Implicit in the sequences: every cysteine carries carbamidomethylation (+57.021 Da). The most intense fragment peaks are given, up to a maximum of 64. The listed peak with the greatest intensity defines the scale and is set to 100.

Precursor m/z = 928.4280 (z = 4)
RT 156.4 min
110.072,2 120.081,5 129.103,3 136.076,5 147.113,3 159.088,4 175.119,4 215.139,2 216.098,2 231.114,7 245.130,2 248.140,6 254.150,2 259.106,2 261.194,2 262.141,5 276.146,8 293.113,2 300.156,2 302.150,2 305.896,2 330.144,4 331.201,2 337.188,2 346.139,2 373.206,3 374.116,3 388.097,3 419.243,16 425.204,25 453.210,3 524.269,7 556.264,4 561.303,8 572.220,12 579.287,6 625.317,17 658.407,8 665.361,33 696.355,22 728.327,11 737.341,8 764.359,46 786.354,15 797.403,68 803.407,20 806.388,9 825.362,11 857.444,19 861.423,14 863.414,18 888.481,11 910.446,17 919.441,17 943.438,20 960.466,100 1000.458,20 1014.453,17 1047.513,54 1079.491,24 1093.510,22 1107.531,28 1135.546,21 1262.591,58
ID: QFAEDSGPM(ox)AHPIRPETYIAM(ox)DNFYTATVYDK (fairly confident)
Modified residues: oxidation on M9 and oxidation on M21
Calculated mass: 3709.6705 Da
Explained intensity: 45%
Order taken from the database: Q1-H11, P12-R14, P15-N23
Annotated peaks:
110.072,2[imm. H] 120.081,5[imm. F] 129.103,3[y1-H2O] 136.076,5[imm. Y] 147.113,3[y1] 159.088,4[unassigned] 175.119,4[unassigned] 215.139,2[unassigned] 216.098,2[unassigned] 231.114,7[unassigned] 245.130,2[unassigned] 248.140,6[a2] 254.150,2[unassigned] 259.106,2[b2-NH3] 261.194,2[unassigned] 262.141,5[y2] 276.146,8[unassigned] 293.113,2[unassigned] 300.156,2[unassigned] 302.150,2[unassigned] 305.896,2[unassigned] 330.144,4[b3-NH3] 331.201,2[unassigned] 337.188,2[unassigned] 346.139,2[unassigned] 373.206,3[int TATV] 374.116,3[unassigned] 388.097,3[unassigned] 419.243,16[unassigned] 425.204,25[y3] 453.210,3[unassigned] 524.269,7[y4] 556.264,4[unassigned] 561.303,8[unassigned] 572.220,12[unassigned] 579.287,6[unassigned] 625.317,17[y5] 658.407,8[unassigned] 665.361,33[unassigned] 696.355,22[y6] 728.327,11[unassigned] 737.341,8[unassigned] 764.359,46[unassigned] 786.354,15[unassigned] 797.403,68[y7] 803.407,20[unassigned] 806.388,9[unassigned] 825.362,11[unassigned] 857.444,19[unassigned] 861.423,14[unassigned] 863.414,18[unassigned] 888.481,11[unassigned] 910.446,17[unassigned] 919.441,17[unassigned] 943.438,20[y8-NH3] 960.466,100[y8] 1000.458,20[unassigned] 1014.453,17[unassigned] 1047.513,54[unassigned] 1079.491,24[y18²⁺] 1093.510,22[unassigned] 1107.531,28[y9] 1135.546,21[unassigned] 1262.591,58[y21²⁺]

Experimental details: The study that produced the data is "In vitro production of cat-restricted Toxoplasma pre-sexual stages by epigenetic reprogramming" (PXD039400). The study covers Homo sapiens and Toxoplasma gondii RH. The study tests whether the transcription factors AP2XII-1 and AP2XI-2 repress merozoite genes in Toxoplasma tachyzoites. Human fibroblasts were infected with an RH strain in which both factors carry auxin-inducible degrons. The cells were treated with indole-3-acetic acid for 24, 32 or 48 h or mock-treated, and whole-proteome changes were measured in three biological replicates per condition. Recorded for this sample: strain: RH AP2XII-1 mAID / AP2XI-2 mAID; material: infected human foreskin fibroblast cells; genotype: AP2XII-1 and AP2XI-2 conditional double knockdown (auxin-inducible degron); treatment: indole-3-acetic acid (AP2 depletion); time: 48 h; medium: DMEM with 10% fetal bovine serum. Digestion of the proteins employed trypsin. The measurements were made on Q Exactive HF.